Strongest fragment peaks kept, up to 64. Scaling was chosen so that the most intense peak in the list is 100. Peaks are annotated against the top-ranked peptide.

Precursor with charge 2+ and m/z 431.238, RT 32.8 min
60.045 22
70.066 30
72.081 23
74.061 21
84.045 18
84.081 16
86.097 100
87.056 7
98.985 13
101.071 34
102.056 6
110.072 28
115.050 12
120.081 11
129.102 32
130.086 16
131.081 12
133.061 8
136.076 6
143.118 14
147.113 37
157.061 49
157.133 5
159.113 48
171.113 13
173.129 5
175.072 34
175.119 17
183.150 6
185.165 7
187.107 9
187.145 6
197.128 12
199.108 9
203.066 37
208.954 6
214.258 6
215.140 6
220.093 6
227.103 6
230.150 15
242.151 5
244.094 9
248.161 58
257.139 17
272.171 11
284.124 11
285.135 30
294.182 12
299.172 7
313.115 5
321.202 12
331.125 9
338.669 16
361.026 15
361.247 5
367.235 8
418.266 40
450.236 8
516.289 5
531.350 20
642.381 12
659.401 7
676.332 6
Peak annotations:
- 147.113: y1 +K
- 248.161: y2 +T
- 361.247: y3 +I
- 418.266: y4 +G
- 531.350: y5 +L
- 203.066: b2 +SD
- 331.125: b3 +Q
- 129.102: y1-H2O
- 130.086: y1-NH3
- 230.150: y2-H2O
- 642.381: y6-NH3
- 321.202: y6-H2O++
- 313.115: b3-H2O
- 60.045: a1
- 175.072: a2
- 299.172: internal QLG
- 74.061: imm. T
- 84.045: imm. Q-NH3
- 84.081: imm. K-NH3
- 86.097: imm. L/I
- 101.071: imm. Q
First choice: SDQLGITK
Match confidence: 99%
Mods: none | Chemical formula: C36H64N10O14 | Monoisotopic mass: 860.4603 Da | Backbone bonds with an ion: 6 of 7 | Protein: Nuclear protein MDM1 (Mdm1, Q9D067) | Position in protein: 41-48 | Residues whose order the peaks leave open: S1-D2

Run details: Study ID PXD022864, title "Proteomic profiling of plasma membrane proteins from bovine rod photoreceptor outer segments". The study's record names Bos taurus and Mus musculus. Sample conditions: material: retina serial section; section number: 2. Enzymatic digestion was performed using trypsin. The instrument was Q Exactive HF, and the fragmentation method was HCD.